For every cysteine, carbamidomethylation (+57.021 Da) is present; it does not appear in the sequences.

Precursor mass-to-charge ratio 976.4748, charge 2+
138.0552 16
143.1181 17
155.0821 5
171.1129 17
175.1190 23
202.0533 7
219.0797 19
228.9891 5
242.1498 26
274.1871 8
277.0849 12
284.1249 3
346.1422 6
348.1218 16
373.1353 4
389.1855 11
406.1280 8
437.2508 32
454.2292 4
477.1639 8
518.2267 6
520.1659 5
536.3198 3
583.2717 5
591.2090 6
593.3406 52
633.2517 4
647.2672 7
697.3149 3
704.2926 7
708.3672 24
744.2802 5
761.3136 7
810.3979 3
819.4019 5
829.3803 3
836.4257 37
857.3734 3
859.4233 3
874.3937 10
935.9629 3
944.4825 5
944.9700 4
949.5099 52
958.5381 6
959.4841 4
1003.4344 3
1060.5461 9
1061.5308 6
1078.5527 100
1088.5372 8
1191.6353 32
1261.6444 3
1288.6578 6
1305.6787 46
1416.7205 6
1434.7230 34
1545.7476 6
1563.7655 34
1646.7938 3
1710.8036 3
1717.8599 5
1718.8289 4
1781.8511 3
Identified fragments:
175.1190 y1
274.1871 y2
437.2508 y3
536.3198 y4
593.3406 y5
708.3672 y6
836.4257 y7
949.5099 y8
1078.5527 y9
1191.6353 y10
1305.6787 y11
1434.7230 y12
1563.7655 y13
1710.8036 y14
1781.8511 y15
171.1129 b2
242.1498 b3
389.1855 b4
518.2267 b5
647.2672 b6
761.3136 b7
874.3937 b8
1003.4344 b9
819.4019 y7-NH3
1060.5461 y9-H2O
1061.5308 y9-NH3
1288.6578 y11-NH3
1416.7205 y12-H2O
1545.7476 y13-H2O
1646.7938 y14-CH4SO
454.2292 b5-CH4SO
583.2717 b6-CH4SO
697.3149 b7-CH4SO
744.2802 b7-NH3
810.3979 b8-CH4SO
857.3734 b8-NH3
143.1181 a2
944.4825 p-CH4SO++
219.0797 internal AM[+15.9949]
277.0849 internal M[+15.9949]E
348.1218 internal AM[+15.9949]E
373.1353 internal EEN
406.1280 internal M[+15.9949]EE
477.1639 internal AM[+15.9949]EE
Leading candidate: AVAM[+15.9949]EENIELQDGVYVR 0.99
Formula: C83H134N22O30S
Error: -0.3 ppm
Matched intensity: 87%
Backbone bonds with an ion: 15 of 16
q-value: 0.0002
Residues whose order the peaks leave open: A1-V2

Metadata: The sample: organism: Metallosphaera javensis and Candidatus Micrarchaeota ARM-1; material: whole cells; treatment: co-culture with symbiont ARM-1. For digestion, trypsin was used. Spectra were acquired by HCD fragmentation; the instrument was Orbitrap Exploris 480.